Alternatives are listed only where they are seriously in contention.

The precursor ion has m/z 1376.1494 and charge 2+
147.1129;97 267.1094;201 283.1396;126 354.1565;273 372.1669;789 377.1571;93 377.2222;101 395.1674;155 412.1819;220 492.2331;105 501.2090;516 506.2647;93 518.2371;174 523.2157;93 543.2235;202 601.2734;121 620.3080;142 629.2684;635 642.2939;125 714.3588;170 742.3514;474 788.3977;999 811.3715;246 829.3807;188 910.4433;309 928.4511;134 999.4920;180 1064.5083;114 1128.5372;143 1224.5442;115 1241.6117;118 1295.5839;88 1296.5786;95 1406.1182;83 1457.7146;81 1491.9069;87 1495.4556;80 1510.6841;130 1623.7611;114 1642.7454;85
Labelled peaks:
- 147.11: y1+
- 377.22: y3+
- 506.26: y4+
- 620.31: y5+
- 788.40: y7+
- 1064.51: y9+
- 1224.54: y10+
- 1295.58: y11+
- 1623.76: y14+
- 372.17: b3+
- 501.21: b4+
- 629.27: b5+
- 742.35: b6+
- 829.38: b7+
- 928.45: b8+
- 999.49: b9+
- 1128.54: b10+
- 1241.61: b11+
- 354.16: b3-H2O+
- 811.37: b7-H2O+
- 910.44: b8-H2O+
- 601.27: a5+
- 714.36: a6+
- 267.11: HE internal
- 283.14: PAN internal
- 377.16: HEQ-H2O internal
- 395.17: HEQ internal
- 412.18: EPAN internal
- 543.22: PANQ(deam)M internal
- 642.29: PANQ(deam)MV internal
- 1296.58: y11+ 13C
Assignment: AYHEQLSVAEITNAC(cam)FEPANQ(deam)MVK [fairly high, 95%]
Modifications: carbamidomethylation on C15 and deamidation on Q21 | Calculated mass: 2750.2680 Da | Error: +5.9 ppm | Stretches of unproven order: A1-H3, T12-N13, F16-E17, P18-A19, M22-V23

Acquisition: Species sampled: Homo sapiens. Conditions of this sample: clinical group: histologically normal; time: fetal; material: brain; extract: basic reversed-phase peptide fractionation; method: basic reversed-phase fractionation, LTQ Orbitrap Elite; fraction: 09. The proteins were cleaved with trypsin. Which fragmentation method? HCD.